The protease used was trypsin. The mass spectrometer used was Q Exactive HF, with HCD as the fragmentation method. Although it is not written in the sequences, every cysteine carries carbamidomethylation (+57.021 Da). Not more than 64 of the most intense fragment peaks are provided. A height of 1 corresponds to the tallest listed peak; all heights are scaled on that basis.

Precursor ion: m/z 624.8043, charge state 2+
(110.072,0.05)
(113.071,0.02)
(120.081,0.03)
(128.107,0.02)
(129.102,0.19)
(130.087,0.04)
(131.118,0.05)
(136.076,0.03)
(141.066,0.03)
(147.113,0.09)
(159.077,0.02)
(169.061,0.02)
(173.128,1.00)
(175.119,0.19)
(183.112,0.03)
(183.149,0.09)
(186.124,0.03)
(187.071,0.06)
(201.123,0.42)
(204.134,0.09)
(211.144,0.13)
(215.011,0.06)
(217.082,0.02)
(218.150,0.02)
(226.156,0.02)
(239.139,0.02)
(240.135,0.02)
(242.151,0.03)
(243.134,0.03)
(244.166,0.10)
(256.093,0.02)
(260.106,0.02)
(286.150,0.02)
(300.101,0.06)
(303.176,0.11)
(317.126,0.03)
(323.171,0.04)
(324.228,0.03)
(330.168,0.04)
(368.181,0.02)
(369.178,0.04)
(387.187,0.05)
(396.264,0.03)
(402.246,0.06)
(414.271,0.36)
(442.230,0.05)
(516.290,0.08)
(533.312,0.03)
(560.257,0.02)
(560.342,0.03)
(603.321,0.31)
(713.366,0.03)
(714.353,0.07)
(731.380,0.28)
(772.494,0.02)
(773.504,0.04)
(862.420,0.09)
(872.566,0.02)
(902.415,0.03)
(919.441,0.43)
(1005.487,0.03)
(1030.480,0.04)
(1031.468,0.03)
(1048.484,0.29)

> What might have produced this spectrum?
SLEGMQSNVQR, confident

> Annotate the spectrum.
175.119 (y1), 303.176 (y2), 402.246 (y3), 516.290 (y4), 603.321 (y5), 731.380 (y6), 862.420 (y7), 919.441 (y8), 1048.484 (y9), 201.123 (b2), 330.168 (b3), 387.187 (b4), 286.150 (y2-NH3), 713.366 (y6-H2O), 714.353 (y6-NH3), 902.415 (y8-NH3), 1030.480 (y9-H2O), 183.112 (b2-H2O), 369.178 (b4-H2O), 173.128 (a2), 159.077 (int(EG-CO)), 169.061 (int(EG-H2O)), 187.071 (int(EG)), 243.134 (int(LE)), 260.106 (int(MQ)), 317.126 (int(GMQ))